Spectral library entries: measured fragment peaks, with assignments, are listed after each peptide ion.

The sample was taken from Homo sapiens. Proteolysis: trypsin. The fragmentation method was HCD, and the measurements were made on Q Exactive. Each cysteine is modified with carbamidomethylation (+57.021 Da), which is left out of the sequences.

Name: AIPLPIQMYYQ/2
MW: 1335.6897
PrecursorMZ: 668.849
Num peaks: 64
115.086 2
119.049 3
120.081 2
129.102 2
130.050 54 y1-NH3
136.075 91 immonium Y
147.044 2
147.076 100 y1
157.133 34 a2
167.081 2
183.149 45 IP-CO internal
185.128 15 b2
211.143 39 IP internal
225.849 5
228.170 4
232.111 2 QM-CO internal
242.149 3 IQ internal
260.105 6 QM internal
267.115 5 MY-CO internal
276.086 3
282.180 18 b3
293.112 6 y2-NH3
295.109 4 MY internal
299.138 5 YY-CO internal
308.196 6 PLP internal
310.139 43 y2
327.134 2 YY internal
339.201 39 PIQ internal
367.271 4 a4
393.284 3
395.264 7 b4
406.142 2
410.238 2
421.278 9 IPLP internal
423.166 4 QMY internal
438.308 2
442.246 2
458.174 2 MYY internal
470.242 9 PIQM internal
473.202 13 y3
503.754 2
549.338 12 PLPIQ internal
586.234 2 y4-H2O
604.242 7 y4
604.377 2
605.402 2 b6
633.305 9 PIQMY internal
663.351 2
680.377 17 PLPIQM internal
732.297 6 y5
733.456 3 b7
796.367 5 PIQMYY internal
817.429 2
843.440 15
845.437 2
864.505 5 b8
865.497 3
914.463 3
942.434 24 y7
978.508 2
1006.503 10
1027.562 9 b9
1152.574 7 y9
1190.630 8 b10
Confidence: secure, 99%